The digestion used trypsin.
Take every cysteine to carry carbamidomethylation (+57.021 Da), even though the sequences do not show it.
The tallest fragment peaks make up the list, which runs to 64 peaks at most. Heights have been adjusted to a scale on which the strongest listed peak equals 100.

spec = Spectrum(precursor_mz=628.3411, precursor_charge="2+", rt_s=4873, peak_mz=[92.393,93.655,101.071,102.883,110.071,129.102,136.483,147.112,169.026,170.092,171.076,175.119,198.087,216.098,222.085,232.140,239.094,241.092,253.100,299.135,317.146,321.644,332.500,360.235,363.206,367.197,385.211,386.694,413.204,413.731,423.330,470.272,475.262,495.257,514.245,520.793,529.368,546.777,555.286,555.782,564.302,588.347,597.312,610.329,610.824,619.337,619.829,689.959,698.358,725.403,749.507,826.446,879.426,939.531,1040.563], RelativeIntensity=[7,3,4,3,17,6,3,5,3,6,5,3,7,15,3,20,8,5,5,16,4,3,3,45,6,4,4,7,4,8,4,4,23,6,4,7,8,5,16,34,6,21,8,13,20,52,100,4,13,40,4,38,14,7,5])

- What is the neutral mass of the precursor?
  Mass (neutral) 1254.668 Da, computed as (m/z − 1.00728) × 2.

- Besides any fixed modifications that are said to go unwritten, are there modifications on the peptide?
  Modifications to report: none.

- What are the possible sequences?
  - QSTITHIDGRK - confident

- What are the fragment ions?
  147.11 = y1 | 360.24 = y3 | 475.26 = y4 | 588.35 = y5 | 725.40 = y6 | 363.21 = y6(2+) | 826.45 = y7 | 413.73 = y7(2+) | 939.53 = y8 | 470.27 = y8(2+) | 520.79 = y9(2+) | 564.30 = y10(2+) | 216.10 = b2 | 317.15 = b3 | 555.29 = b10(2+) | 129.10 = y1-18 | 198.09 = b2-18 | 299.14 = b3-18 | 413.20 = b4-17 | 514.25 = b5-17 | 879.43 = b8-17 | 546.78 = b10-17(2+) | 101.07 = a1 | 619.34 = p-18(2+) | 619.83 = p-17(2+) | 110.07 = immonium H

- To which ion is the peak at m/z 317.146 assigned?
  The peak at m/z 317.146 is the ion b3, which here means the first 3 residues (QST), charge 1+.